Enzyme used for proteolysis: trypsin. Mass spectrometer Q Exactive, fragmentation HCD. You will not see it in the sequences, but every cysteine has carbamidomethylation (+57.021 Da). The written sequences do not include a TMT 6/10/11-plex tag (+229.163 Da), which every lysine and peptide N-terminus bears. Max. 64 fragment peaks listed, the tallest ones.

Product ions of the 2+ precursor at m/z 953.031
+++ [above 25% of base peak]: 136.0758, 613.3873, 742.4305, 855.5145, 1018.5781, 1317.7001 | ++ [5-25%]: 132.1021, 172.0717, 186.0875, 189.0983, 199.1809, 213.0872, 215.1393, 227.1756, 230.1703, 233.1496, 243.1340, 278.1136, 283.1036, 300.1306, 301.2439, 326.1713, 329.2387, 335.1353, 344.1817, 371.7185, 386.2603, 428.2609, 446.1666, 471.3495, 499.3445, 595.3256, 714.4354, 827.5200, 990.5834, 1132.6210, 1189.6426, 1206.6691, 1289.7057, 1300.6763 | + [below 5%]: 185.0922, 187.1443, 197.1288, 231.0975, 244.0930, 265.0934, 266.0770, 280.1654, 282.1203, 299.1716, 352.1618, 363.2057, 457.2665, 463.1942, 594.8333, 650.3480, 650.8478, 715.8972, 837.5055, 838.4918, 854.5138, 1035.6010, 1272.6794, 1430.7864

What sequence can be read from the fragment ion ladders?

Given a precursor m/z of 953.031 and a charge of 2+, the neutral mass equals 1904.047 Da.

b series, N-terminal end first, starting from the mass of a proton (1.007):
b1 329.2387: +328.2314 = V with the terminal +229.16
b2 386.2603: +57.0216 = G
b3 499.3445: +113.0842 = L/I
b4 613.3873: +114.0428 = N
b5 742.4305: +129.0432 = E
b6 855.5145: +113.0840 = L/I
b7 1018.5781: +163.0636 = Y
b8 1132.6210: +114.0429 = N
b9 1189.6426: +57.0216 = G
b10 1317.7001: +128.0575 = Q
b11 1430.7864: +113.0863 = L/I
Remaining mass between the last b ion and MH+ - H2O: 456.26 = a stretch of undetermined residues

That gives VGLNELYNGQL[gap 456.26]; these steps do not settle the rest. Read L as L or I.

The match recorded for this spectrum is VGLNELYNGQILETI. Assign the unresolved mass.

The gap of 456.26 is LETI, calculated 456.258.
Its calculated mass is 1904.046 Da, and the precursor gives 1904.047.

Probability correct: 99%
Peaks accounted for: 855.51 -> b6, 742.43 -> b5, 136.08 -> Y immonium, 1018.58 -> b7, 1317.70 -> b10, 613.39 -> b4, 499.34 -> b3, 233.15 -> y2, 714.44 -> a5, 1132.62 -> b8, 1189.64 -> b9, 827.52 -> a6, 230.17 -> cleaved tag, 329.24 -> b1, 243.13 -> EL internal, 335.14 -> YNG internal, 215.14 -> y2-H2O, 300.13 -> NGQ internal, 278.11 -> YN internal, 186.09 -> GQ internal, 386.26 -> b2, 199.18 -> IL-CO internal, 172.07 -> NG internal, 132.10 -> y1, 990.58 -> a7, 344.18 -> y3-H2O, 1289.71 -> a10, 227.18 -> IL internal, 1300.68 -> b10-NH3, 301.24 -> a1, 213.09 -> ET-H2O internal, 471.35 -> a3, 838.49 -> b6-NH3, 231.10 -> ET internal, 299.17 -> GQI internal, 837.51 -> b6-H2O, 1430.79 -> b11, 463.19 -> YNGQ internal, 457.27 -> y4-H2O, 244.09 -> NE internal